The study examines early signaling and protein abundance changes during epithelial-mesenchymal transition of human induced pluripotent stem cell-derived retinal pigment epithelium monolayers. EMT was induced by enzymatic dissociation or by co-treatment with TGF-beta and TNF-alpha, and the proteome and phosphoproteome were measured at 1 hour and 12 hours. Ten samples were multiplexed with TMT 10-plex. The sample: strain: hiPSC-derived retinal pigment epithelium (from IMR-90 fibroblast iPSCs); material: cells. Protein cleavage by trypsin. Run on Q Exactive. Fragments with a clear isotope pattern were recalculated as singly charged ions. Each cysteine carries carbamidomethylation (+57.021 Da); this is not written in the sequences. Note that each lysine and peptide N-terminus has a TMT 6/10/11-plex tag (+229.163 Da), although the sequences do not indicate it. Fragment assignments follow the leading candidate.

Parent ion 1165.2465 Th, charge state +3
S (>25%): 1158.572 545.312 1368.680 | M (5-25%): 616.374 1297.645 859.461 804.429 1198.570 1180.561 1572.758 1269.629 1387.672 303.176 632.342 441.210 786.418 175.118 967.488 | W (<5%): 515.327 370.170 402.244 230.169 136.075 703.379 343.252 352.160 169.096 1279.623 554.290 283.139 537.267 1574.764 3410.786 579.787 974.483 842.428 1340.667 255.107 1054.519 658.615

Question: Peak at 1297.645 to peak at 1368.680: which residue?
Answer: The gap comes to 71.035. The residue that fits is alanine (A), residue mass 71.037.

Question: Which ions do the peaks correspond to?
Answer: y1 175.12; y2 303.18; y3 402.24; y4 515.33; y5 616.37; y7 859.46; y8 974.48; y10 1158.57; y10 2+ 579.79; y12 1387.67; y14 1572.76; b1 343.25; b3 545.31; b4 632.34; b5 703.38; b6 804.43; b7 967.49; b8 1054.52; b10 1198.57; b11 1297.65; b12 1368.68; y7-NH3 842.43; b6-H2O 786.42; b10-H2O 1180.56; b11-H2O 1279.62; int(AP) 169.10; int(PAN) 283.14; int(PANS) 370.17; int(PANSA) 441.21; int(PANSAL) 554.29; imm(Y) 136.08; tag ion 230.17

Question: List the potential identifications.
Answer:
  ISN(deam)SATYSGSVAPANSALGQTQPSDQDTLVQR (98%)

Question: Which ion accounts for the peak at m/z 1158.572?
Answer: The peak at m/z 1158.572 is the ion y10, which here means the last 10 residues (PSDQDTLVQR), charge 1+.